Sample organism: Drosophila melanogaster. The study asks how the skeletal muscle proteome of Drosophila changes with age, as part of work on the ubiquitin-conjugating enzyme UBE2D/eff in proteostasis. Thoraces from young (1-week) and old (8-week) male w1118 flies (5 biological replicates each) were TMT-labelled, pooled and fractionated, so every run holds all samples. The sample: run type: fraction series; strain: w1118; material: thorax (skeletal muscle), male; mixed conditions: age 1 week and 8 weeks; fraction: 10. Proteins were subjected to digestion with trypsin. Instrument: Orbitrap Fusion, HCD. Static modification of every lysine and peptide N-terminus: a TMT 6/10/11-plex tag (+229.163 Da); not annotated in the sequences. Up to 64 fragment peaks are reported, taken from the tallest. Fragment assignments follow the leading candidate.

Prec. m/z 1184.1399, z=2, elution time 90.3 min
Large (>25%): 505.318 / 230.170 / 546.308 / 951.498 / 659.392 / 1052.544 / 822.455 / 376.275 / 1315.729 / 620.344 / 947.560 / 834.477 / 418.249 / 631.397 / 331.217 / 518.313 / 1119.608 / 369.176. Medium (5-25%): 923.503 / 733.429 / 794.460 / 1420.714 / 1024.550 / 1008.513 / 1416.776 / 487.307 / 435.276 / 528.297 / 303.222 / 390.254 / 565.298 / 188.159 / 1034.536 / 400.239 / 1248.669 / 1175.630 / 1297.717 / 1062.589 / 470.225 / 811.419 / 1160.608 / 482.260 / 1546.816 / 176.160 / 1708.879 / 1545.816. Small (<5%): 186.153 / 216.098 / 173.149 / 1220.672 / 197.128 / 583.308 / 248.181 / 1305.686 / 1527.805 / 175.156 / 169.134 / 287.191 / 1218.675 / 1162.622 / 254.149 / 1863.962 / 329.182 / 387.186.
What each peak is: 376.275 y1 +K, 505.318 y2 +E, 620.344 y3 +D, 733.429 y4 +I, 834.477 y5 +T, 947.560 y6 +I, 1062.589 y7 +D, 1119.608 y8 +G, 1218.675 y9 +V, 1315.729 y10 +P, 1416.776 y11 +T, 1545.816 y12 +E, 1708.879 y13 +Y, 331.217 b1 +T, 418.249 b2 +S, 546.308 b3 +Q, 659.392 b4 +L, 822.455 b5 +Y, 951.498 b6 +E, 1052.544 b7 +T, 1248.669 b9 +PV, 1305.686 b10 +G, 1420.714 b11 +D, 487.307 y2-H2O, 1297.717 y10-H2O, 1527.805 y12-H2O, 400.239 b2-H2O, 528.297 b3-H2O, 1034.536 b7-H2O, 303.222 a1, 390.254 a2, 518.313 a3, 631.397 a4, 794.460 a5, 923.503 a6, 1024.550 a7, 1220.672 a9, 1175.630 p-NH3++, 169.134 int PV-CO, 197.128 int PV, 216.098 int SQ, 254.149 int PVG, 329.182 int SQL, 369.176 int PVGD, 387.186 int GDIT, 482.260 int PVGDI, 583.308 int PVGDIT, 230.170 tag ion, 1546.816 y12 13C
Assignment: TSQLYETPVGDITIDEK [99%]
Mods: only the fixed ones
Formula: C99[13C]8H173N21[15N]2O36
Monoisotopic mass: 2366.2623 Da
Mass error: +1.3 ppm
Backbone bonds with an ion: 16 of 16
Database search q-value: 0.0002
Protein: Stretchin-Mlck, isoform U (Strn-Mlck, A0A0B4KG35)
Location: 749-765
Protein's organism: Drosophila melanogaster